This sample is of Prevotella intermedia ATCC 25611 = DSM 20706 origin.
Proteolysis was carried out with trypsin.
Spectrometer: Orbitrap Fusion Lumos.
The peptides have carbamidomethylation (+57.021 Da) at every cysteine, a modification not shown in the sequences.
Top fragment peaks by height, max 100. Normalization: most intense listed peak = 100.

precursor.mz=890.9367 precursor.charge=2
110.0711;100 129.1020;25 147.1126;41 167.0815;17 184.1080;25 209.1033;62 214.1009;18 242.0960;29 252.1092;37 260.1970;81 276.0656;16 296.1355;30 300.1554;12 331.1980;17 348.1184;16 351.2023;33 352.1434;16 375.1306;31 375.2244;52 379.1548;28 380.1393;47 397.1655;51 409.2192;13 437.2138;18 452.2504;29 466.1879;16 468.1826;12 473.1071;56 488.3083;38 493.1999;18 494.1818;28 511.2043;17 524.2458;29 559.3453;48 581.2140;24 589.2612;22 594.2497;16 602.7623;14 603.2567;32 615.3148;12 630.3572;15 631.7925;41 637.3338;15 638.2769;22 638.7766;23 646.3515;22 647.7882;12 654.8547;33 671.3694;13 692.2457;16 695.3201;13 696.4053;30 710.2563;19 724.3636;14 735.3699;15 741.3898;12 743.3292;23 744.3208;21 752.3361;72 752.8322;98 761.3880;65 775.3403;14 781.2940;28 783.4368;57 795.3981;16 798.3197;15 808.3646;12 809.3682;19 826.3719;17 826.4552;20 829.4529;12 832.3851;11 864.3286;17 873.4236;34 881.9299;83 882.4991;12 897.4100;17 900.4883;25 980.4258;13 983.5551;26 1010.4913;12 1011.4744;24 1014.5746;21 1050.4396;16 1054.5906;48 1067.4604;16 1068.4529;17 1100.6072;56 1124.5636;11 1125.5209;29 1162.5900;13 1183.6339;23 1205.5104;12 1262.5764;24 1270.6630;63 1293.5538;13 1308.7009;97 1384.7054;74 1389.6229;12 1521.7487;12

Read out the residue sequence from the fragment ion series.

The uncharged mass of the precursor at m/z 890.9367 (2+) is 1779.859 Da.

y series, read from the C-terminus, beginning at water plus a proton (19.018):
y1 147.1126: +128.0948 = K
y2 260.1970: +113.0844 = L/I
y3 375.2244: +115.0274 = D
y4 488.3083: +113.0839 = L/I
y5 559.3453: +71.0370 = A
y6 696.4053: +137.0600 = H
y7 783.4368: +87.0315 = S
y8 882.4991: +99.0623 = V
y9 983.5551: +101.0560 = T
y10 1054.5906: +71.0355 = A
y11 1183.6339: +129.0433 = E
y12 1270.6630: +87.0291 = S
y13 1384.7054: +114.0424 = N
Final y -> MH+: 396.16 = a gap that this step does not resolve

Reading from the N-terminal end, the b series starts at a proton (1.007):
b? 397.1655: +396.1582 = a gap that this step does not resolve
b? 511.2043: +114.0388 = N
b? 798.3197: +287.1154 = a gap that could be T + W
b? 1293.5538: +495.2341 = a gap that this step does not resolve

So far the sequence reads [gap 396.1582]NSEATVSHALDLK, with masses in place of the unread parts. L = Leu or Ile.

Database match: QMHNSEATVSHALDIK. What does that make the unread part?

396.1582 = QMH (calculated 396.158)
The whole peptide comes to 1779.857 Da, against 1779.859 measured.

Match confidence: 99%
Ion assignments: {"147.1126": "y1", "260.1970": "y2", "375.2244": "y3", "488.3083": "y4", "559.3453": "y5", "696.4053": "y6", "783.4368": "y7", "882.4991": "y8", "983.5551": "y9", "1054.5906": "y10", "1183.6339": "y11", "1270.6630": "y12", "1384.7054": "y13", "761.3880": "y14++", "397.1655": "b3", "511.2043": "b4", "798.3197": "b7", "1293.5538": "b12", "129.1020": "y1-H2O", "242.0960": "b2-H2O", "379.1548": "b3-H2O", "380.1393": "b3-NH3", "493.1999": "b4-H2O", "494.1818": "b4-NH3", "581.2140": "b5-NH3", "710.2563": "b6-NH3", "781.2940": "b7-NH3", "980.4258": "b9-H2O", "1067.4604": "b10-H2O", "1205.5104": "b11-NH3", "602.7623": "b11-H2O++", "603.2567": "b11-NH3++", "638.2769": "b12-H2O++", "638.7766": "b12-NH3++", "1389.6229": "b13-NH3", "695.3201": "b13-NH3++", "752.3361": "b14-H2O++", "752.8322": "b14-NH3++", "809.3682": "b15-NH3++", "881.9299": "precursor-H2O++", "209.1033": "internal-HA", "252.1092": "internal-HN", "296.1355": "internal-SHA", "300.1554": "internal-ALD", "409.2192": "internal-SHAL", "437.2138": "internal-HALD", "468.1826": "internal-HNSE", "110.0711": "immonium H"}